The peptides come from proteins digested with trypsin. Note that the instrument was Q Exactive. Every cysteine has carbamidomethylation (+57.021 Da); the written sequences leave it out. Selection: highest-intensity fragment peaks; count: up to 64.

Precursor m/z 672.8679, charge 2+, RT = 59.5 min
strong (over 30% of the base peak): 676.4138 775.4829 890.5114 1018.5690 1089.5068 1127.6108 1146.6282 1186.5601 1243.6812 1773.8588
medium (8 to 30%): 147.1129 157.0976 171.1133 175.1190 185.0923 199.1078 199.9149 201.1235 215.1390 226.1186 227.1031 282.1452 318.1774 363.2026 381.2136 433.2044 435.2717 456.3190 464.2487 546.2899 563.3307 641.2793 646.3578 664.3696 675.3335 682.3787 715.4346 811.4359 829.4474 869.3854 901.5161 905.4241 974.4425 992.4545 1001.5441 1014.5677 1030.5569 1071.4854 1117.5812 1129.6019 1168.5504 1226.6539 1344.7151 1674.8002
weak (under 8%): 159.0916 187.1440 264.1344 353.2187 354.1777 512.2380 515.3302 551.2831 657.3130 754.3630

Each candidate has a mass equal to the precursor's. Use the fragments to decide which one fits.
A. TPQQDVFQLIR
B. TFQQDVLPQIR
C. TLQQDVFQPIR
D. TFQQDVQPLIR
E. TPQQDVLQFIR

Candidate E.

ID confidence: firm
Fragment matches:
a2 171.1133
y1 175.1190
b2 199.1078
int. PQQ 354.1777
y3 435.2717
y4 563.3307
y5 676.4138
y6 775.4829
y7 890.5114
y8-NH3 1001.5441
y8 1018.5690
y9-NH3 1129.6019
y9 1146.6282
y10-NH3 1226.6539
y10 1243.6812